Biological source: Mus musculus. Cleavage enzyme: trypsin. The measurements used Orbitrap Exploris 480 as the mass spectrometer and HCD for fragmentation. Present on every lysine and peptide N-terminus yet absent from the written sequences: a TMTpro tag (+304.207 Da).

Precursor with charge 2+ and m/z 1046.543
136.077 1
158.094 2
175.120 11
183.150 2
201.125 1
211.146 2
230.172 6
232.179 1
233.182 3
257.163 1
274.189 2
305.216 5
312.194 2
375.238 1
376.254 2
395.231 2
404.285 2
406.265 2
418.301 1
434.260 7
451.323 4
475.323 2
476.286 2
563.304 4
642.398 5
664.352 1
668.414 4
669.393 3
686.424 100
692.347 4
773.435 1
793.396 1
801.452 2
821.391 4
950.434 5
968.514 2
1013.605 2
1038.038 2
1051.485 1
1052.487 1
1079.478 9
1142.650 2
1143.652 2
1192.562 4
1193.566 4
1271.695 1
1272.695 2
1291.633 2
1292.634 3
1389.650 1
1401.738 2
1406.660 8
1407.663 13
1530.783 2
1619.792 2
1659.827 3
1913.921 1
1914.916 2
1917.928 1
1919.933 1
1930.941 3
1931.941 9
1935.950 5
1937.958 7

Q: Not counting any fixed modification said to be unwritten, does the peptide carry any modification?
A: Negative.

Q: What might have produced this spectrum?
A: EEEEEELVDPLTTVR
Probability correct: 99%
Competing matches: -

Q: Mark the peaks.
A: 175.12 -> y1, 274.19 -> y2, 375.24 -> y3, 476.29 -> y4, 686.42 -> y6, 801.45 -> y7, 1013.61 -> y9, 1142.65 -> y10, 1271.70 -> y11, 434.26 -> b1, 563.30 -> b2, 692.35 -> b3, 821.39 -> b4, 950.43 -> b5, 1079.48 -> b6, 1192.56 -> b7, 1291.63 -> b8, 1406.66 -> b9, 158.09 -> y1-NH3, 257.16 -> y2-NH3, 668.41 -> y6-H2O, 669.39 -> y6-NH3, 406.27 -> a1, 664.35 -> a3, 793.40 -> a4, 1051.49 -> a6, 183.15 -> internal PL-CO, 201.13 -> internal TV, 211.15 -> internal PL, 312.19 -> internal PLT, 305.22 -> intact tag, 1052.49 -> a6 isotope, 1143.65 -> y10 isotope, 1193.57 -> b7 isotope, 1292.63 -> b8 isotope, 1407.66 -> b9 isotope